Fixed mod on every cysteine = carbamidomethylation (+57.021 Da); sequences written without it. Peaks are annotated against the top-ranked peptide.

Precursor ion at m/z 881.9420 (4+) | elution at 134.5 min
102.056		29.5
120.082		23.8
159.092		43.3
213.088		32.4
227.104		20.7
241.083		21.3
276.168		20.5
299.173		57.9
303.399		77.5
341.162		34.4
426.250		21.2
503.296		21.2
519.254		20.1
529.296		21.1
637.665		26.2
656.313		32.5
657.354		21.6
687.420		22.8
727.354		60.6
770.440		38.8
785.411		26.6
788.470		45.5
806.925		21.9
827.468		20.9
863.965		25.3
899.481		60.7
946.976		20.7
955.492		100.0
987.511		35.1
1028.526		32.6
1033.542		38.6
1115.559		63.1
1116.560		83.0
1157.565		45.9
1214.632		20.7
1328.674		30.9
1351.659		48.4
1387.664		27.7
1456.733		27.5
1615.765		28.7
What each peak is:
| m/z | ion |
|---|---|
| 102.056 | immonium E |
| 120.082 | immonium F |
| 159.092 | immonium W |
| 213.088 | int(DP) |
| 276.168 | y2 |
| 341.162 | int(PGW) |
| 519.254 | y4 |
| 529.296 | b4 |
| 656.313 | y5 |
| 657.354 | b5 |
| 727.354 | y6 |
| 770.440 | b6 |
| 785.411 | y14++ |
| 899.481 | b7 |
| 946.976 | y17-NH3++ |
| 955.492 | y17++ |
| 987.511 | y8 |
| 1028.526 | b8 |
| 1157.565 | b9 |
| 1214.632 | y11 |
| 1328.674 | y12 |
| 1387.664 | b11 |
| 1456.733 | y13 |
| 1615.765 | b13 |
Potential peptides:
#1 RMLQQLEEETELDPGWIQNGGIFIAHNETR 99%
Modifications: none
Molecular formula: C153H238N44O50S
Precursor mass error: +6.7 ppm
Matched intensity: 58%
Backbone bonds with an ion: 17 of 29
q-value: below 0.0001
Order not shown by the fragments: R1-Q4, T10-E11, L12-D13, P14-W16, G20-I22, F23-I24, N27-E28, T29-R30

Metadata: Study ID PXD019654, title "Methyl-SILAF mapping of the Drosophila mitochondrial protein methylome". The sample material stems from Drosophila melanogaster. Enzyme: trypsin. MS2 fragmentation method: HCD.